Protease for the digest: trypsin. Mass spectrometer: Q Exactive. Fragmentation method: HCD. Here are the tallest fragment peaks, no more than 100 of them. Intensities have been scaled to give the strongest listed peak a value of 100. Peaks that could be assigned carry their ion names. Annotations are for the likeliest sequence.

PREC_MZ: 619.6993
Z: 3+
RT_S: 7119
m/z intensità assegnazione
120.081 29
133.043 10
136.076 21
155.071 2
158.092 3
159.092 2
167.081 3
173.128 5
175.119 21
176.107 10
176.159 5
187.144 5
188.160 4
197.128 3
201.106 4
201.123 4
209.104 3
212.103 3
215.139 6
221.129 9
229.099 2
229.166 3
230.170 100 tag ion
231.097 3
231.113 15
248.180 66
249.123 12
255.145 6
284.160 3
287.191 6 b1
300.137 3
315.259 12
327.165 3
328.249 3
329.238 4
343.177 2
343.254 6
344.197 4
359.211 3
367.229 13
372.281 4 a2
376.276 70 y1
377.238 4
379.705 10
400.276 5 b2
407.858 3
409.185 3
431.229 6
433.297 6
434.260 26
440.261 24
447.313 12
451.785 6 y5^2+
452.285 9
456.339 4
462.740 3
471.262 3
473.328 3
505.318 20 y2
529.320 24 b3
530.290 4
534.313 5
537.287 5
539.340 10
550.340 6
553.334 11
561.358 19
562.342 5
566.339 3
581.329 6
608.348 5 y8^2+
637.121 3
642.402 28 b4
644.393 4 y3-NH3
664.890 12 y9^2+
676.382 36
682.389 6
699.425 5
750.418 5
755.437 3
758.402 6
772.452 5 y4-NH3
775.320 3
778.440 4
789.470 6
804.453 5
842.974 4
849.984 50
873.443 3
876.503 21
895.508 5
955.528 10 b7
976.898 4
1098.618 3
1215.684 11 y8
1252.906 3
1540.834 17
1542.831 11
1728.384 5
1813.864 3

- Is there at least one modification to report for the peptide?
  Yes, a TMT 6/10/11-plex tag on the N-terminus and a TMT 6/10/11-plex tag on K12.

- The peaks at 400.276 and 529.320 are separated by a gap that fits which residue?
  The peaks are 129.044 apart, matching glutamate (E) with residue mass 129.043.

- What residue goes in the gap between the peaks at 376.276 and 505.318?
  The gap comes to 129.042. The residue that fits is glutamate (E), residue mass 129.043.

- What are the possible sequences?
  * [TMT6plex]-GLELPSEIQREK[TMT6plex] (0.99)

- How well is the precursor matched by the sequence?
  The expected m/z is 619.6997, making the error -0.7 ppm.

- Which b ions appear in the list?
  b1, b2, b3, b4 and b7.

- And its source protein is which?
  Protein FAM3B (FAM3B, P58499), residues 195 to 206.